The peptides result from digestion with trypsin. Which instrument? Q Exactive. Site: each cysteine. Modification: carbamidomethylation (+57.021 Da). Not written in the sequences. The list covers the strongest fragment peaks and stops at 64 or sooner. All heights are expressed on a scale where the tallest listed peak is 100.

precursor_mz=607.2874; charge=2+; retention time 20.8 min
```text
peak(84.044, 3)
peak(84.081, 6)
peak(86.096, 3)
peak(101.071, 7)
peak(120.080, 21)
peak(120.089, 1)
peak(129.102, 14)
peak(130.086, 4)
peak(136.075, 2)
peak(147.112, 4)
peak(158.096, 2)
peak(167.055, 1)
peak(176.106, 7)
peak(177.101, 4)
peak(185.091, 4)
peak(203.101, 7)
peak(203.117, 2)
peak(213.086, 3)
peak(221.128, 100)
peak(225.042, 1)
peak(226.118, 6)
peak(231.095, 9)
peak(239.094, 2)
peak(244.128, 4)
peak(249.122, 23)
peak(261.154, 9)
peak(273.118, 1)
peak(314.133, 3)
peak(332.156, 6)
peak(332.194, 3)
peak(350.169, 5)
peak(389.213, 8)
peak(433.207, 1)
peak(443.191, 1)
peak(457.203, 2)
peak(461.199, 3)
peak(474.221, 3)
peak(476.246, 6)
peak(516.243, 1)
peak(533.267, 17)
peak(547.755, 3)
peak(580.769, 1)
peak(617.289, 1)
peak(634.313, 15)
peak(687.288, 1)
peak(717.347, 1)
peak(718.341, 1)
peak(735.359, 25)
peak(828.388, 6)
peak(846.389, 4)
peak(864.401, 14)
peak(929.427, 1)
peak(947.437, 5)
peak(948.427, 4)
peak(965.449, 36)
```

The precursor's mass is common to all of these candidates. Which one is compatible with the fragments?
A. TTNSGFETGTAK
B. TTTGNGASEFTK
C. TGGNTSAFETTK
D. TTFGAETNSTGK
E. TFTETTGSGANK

E

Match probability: 99%
Peak annotations:
m/z 147.112: y(1)+
m/z 261.154: y(2)+
m/z 332.194: y(3)+
m/z 389.213: y(4)+
m/z 476.246: y(5)+
m/z 533.267: y(6)+
m/z 634.313: y(7)+
m/z 735.359: y(8)+
m/z 864.401: y(9)+
m/z 965.449: y(10)+
m/z 249.122: b(2)+
m/z 350.169: b(3)+
m/z 129.102: y(1)-H2O+
m/z 130.086: y(1)-NH3+
m/z 244.128: y(2)-NH3+
m/z 516.243: y(6)-NH3+
m/z 617.289: y(7)-NH3+
m/z 717.347: y(8)-H2O+
m/z 718.341: y(8)-NH3+
m/z 846.389: y(9)-H2O+
m/z 947.437: y(10)-H2O+
m/z 948.427: y(10)-NH3+
m/z 474.221: y(10)-H2O++
m/z 547.755: y(11)-H2O++
m/z 332.156: b(3)-H2O+
m/z 461.199: b(4)-H2O+
m/z 221.128: a(2)+
m/z 185.091: TT-H2O internal
m/z 203.101: TT internal
m/z 213.086: TE-H2O internal
m/z 231.095: TE internal
m/z 273.118: GSGA internal
m/z 84.044: imm. E-H2O
m/z 84.081: imm. K-NH3
m/z 120.080: imm. F